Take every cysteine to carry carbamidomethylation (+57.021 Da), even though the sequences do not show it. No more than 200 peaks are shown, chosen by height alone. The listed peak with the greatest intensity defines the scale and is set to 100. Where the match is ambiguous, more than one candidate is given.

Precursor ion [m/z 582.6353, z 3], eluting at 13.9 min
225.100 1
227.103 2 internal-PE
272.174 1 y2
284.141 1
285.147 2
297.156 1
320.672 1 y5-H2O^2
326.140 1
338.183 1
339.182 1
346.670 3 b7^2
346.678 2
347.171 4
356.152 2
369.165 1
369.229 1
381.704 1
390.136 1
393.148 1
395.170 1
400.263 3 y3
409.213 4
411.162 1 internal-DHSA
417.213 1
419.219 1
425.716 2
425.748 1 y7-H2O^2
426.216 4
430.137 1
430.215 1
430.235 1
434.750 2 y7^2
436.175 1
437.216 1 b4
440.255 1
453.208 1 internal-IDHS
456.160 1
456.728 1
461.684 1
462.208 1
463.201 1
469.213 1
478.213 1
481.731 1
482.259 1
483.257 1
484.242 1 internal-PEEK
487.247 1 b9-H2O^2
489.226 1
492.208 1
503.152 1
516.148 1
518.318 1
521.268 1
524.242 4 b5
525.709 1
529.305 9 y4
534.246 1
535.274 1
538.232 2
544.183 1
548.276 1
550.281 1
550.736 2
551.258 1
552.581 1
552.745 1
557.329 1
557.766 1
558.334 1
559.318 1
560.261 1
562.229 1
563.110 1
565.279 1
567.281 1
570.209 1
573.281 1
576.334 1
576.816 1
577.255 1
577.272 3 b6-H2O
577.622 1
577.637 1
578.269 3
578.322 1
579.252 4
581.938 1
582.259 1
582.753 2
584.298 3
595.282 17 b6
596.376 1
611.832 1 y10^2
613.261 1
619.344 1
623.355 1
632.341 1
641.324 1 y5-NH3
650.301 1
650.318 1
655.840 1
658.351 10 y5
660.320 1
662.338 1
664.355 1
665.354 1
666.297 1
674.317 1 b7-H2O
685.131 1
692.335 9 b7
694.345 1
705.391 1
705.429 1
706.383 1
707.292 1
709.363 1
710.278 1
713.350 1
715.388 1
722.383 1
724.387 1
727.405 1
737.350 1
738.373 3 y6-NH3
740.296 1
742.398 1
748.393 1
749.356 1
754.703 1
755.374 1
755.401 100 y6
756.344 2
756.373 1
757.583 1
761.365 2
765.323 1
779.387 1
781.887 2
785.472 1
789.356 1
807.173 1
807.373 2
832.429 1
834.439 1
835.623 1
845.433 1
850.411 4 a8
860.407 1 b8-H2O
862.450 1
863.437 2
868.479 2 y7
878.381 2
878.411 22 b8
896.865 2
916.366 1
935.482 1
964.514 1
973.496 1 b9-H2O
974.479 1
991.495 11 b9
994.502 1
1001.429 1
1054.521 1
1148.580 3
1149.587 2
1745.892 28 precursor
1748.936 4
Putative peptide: AIDHSAPWLPEEKPR
Confidence: 99%
Other possibilities: none close
Molecular formula: C79H120N22O23 | Monoisotopic mass: 1744.8897 Da | Error: -3.2 ppm | Matched intensity: 61% | Protein match: Queuine tRNA-ribosyltransferase (tgt, B2UMR2)

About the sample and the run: The sample originates from Akkermansia muciniphila ATCC BAA-835. Sample conditions: strain: ATCC BAA-835; treatment: monoculture; medium: BHI base medium; material: cell pellet; time: 24 h. The digesting enzyme was trypsin. Recorded on timsTOF Pro.